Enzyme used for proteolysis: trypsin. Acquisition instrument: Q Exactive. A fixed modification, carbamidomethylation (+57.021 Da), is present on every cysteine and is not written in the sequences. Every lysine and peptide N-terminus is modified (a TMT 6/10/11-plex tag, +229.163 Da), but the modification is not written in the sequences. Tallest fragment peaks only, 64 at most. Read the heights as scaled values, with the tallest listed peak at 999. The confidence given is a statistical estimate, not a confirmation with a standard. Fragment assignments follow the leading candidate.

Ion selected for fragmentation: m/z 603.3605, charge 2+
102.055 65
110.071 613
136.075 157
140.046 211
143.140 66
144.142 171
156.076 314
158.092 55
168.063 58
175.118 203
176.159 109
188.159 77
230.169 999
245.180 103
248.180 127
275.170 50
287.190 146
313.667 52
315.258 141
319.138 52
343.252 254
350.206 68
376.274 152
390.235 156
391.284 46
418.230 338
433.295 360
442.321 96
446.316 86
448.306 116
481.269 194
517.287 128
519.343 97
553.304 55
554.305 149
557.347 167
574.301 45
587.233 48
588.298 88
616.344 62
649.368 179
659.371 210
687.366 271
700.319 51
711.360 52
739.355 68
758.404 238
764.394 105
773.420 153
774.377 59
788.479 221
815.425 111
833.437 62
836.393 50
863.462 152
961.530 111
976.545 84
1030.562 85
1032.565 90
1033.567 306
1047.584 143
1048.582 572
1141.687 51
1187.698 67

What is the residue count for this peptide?
Residues: 7.

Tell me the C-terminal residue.
Lysine, written K.

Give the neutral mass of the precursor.
1204.706 Da = 2 × (m/z − 1.00728).

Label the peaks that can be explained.
y(1): 376.27
y(2): 433.30
y(4): 649.37
y(5): 764.39
y(6): 863.46
b(1): 343.25
b(2): 442.32
b(3): 557.35
b(5): 773.42
a(1): 315.26
tag ion: 230.17

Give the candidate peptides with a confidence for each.
IVDTDGK, probability 98%